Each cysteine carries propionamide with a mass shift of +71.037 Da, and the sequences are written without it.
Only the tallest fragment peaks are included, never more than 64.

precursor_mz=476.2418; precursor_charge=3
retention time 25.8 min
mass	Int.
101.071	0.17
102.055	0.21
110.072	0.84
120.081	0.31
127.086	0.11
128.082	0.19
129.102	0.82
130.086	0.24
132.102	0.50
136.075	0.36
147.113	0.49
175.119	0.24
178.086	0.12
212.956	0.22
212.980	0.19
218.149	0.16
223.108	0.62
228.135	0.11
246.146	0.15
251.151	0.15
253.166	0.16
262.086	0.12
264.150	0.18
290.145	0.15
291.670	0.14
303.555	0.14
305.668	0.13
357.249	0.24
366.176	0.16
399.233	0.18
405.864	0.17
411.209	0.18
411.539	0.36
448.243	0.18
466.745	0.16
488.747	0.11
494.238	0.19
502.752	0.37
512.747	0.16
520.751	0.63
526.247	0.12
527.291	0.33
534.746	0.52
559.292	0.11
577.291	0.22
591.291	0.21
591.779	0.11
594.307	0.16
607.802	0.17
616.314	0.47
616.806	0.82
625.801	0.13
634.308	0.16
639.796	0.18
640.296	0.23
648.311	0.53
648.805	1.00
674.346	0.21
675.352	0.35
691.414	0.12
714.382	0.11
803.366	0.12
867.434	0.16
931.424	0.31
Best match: LREQM[+15.9949]EQHLNL
Probability: 99%
Calculated mass: 1425.7034 Da; Precursor mass error: +0.1 ppm; Bonds covered: 7 of 10; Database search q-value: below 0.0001; Neutral mass: 1425.704 Da
Labelled peaks: immonium Q 101.071; immonium E 102.055; immonium H 110.072; b2-NH3 2+ 127.086; y1 132.102; y2-H2O 228.135; y2 246.146; b2-NH3 253.166; b4 2+ 264.150; b3 399.233; b4 527.291; b8 2+ 534.746; b9 2+ 591.291; b10-NH3 2+ 639.796; b10-NH3 2+ iso1 640.296; b10 2+ 648.311; y10-NH3 2+ 648.805; b6 803.366; b7-CH4SO 867.434; b7 931.424

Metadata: Sample from Bos taurus. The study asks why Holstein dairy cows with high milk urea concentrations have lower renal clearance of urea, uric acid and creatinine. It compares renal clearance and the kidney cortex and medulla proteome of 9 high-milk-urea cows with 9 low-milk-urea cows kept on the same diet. The sample: strain: German Holstein; material: kidney cortex and medulla; medium: total mixed ration, 15% crude protein. Enzyme used for proteolysis: trypsin. Spectrometer: Q Exactive HF.